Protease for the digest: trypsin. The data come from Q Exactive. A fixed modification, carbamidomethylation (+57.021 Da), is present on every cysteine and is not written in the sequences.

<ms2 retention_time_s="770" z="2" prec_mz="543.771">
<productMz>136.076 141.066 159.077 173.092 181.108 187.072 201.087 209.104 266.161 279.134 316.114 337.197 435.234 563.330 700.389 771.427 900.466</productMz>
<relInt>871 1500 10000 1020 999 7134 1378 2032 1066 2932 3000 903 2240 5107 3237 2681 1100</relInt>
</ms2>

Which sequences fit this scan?
1. DAEAHKRPY, firm

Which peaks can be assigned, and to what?
136.076 = Imm-Y | 159.077 = a2+ | 173.092 = internal-AE-CO | 181.108 = internal-AH-CO | 187.072 = b2+ | 201.087 = internal-AE | 209.104 = internal-AH | 266.161 = internal-HK | 279.134 = y2+ | 316.114 = b3+ | 337.197 = internal-AHK | 435.234 = y3+ | 563.330 = y4+ | 700.389 = y5+ | 771.427 = y6+ | 900.466 = y7+

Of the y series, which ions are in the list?
y2, y3, y4, y5, y6 and y7.

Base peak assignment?
The ion a2+ accounts for m/z 159.077: the first 2 residues (DA), charge 1+, minus CO.

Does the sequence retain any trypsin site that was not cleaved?
Total missed: 1 (after K6).

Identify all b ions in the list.
b2 and b3.